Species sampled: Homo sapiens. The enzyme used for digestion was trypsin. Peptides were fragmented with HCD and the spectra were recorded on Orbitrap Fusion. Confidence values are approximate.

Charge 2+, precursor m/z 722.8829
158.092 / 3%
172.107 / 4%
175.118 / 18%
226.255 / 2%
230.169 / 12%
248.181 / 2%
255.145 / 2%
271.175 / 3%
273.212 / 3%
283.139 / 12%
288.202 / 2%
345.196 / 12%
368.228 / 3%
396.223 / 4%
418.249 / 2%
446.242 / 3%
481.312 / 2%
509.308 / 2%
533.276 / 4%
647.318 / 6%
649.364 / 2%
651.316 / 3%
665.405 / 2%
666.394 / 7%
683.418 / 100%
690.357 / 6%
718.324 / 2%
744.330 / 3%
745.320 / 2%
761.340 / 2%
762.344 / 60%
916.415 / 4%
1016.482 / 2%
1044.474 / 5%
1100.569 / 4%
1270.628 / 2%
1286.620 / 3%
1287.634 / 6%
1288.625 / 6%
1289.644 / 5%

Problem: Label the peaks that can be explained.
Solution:
- y1+ +R, 175.118
- y2+ +L, 288.202
- y6+, 683.418
- y10+, 1100.569
- b1+ +(tmt)-D, 345.196
- b2+ +T, 446.242
- b3+ +S, 533.276
- b4+ +N, 647.318
- b5+ +D, 762.344
- b7+ +PG, 916.415
- b8+ +Q, 1044.474
- y1-NH3+, 158.092
- y2-NH3+, 271.175
- y6-NH3+, 666.394
- b5-H2O+, 744.330
- b5-NH3+, 745.320
- a2+, 418.249
- a8+, 1016.482
- internal-PGQ, 283.139
- internal-PGQL, 396.223
- internal-PGQLL, 509.308
- whole tag, 230.169

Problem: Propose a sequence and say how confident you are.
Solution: (tmt)-DTSNDPGQLLR
How sure: high
Next best: nothing close

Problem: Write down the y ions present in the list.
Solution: y1, y2, y6 and y10.

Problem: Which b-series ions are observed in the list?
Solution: b1, b2, b3, b4, b5, b7 and b8.

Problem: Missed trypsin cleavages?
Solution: No.